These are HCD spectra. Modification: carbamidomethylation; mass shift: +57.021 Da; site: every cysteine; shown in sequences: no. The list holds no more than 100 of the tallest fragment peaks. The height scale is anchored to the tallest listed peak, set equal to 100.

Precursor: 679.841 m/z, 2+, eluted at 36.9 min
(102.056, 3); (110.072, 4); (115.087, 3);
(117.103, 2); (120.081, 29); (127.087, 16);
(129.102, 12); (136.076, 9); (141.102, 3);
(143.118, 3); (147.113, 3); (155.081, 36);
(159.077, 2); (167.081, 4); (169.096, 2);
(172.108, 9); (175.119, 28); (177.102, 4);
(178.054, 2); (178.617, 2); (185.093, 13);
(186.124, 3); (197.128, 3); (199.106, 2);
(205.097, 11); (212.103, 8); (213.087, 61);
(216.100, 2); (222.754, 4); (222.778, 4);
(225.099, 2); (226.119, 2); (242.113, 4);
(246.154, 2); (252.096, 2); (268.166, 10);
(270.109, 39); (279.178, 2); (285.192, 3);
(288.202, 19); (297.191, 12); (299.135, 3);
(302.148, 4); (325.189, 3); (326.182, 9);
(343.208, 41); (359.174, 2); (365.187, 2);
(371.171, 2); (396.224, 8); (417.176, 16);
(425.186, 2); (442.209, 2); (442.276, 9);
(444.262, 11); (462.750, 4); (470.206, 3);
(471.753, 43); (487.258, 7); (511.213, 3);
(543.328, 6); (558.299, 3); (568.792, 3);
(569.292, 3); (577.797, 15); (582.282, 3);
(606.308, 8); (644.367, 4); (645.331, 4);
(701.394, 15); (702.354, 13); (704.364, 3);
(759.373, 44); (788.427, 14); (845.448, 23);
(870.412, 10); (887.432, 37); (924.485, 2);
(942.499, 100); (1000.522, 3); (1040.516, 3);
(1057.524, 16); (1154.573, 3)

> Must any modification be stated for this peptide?
None.

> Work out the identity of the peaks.
175.12 [y1+], 246.15 [y2+], 343.21 [y3+], 442.28 [y4+], 543.33 [y5+], 644.37 [y6+], 701.39 [y7+], 788.43 [y8+], 845.45 [y9+], 942.50 [y10+], 471.75 [y10++], 1057.52 [y11+], 1154.57 [y12+], 577.80 [y12++], 606.31 [y13++], 205.10 [b2+], 302.15 [b3+], 417.18 [b4+], 326.18 [y3-NH3+], 924.49 [y10-H2O+], 462.75 [y10-H2O++], 568.79 [y12-H2O++], 177.10 [a2+], 127.09 [internal-GP-CO], 141.10 [internal-PA-CO], 155.08 [internal-GP], 159.08 [internal-GT], 169.10 [internal-PA], 185.09 [internal-PD-CO], 197.13 [internal-VP], 213.09 [internal-PD], 242.11 [internal-PGS], 268.17 [internal-VPA], 270.11 [internal-GPD], 299.14 [internal-PGSG], 511.21 [internal-PDPGSG], 120.08 [imm. F], 569.29 [y12-H2O++ 13C]

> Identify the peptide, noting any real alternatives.
FGPDPGSGTTVPAR
Est. probability: 99%
Alternative assignments: nothing close
Likely interfering peptide: FGPGLQGGSAGSPAR, 2+, precursor 679.84. Ions: 359.17 [b4+], 487.26 [y5+], 558.30 [y6+], 645.33 [y7+], 702.35 [y8+], 759.37 [y9+], 887.43 [y10+], 1000.52 [y11+]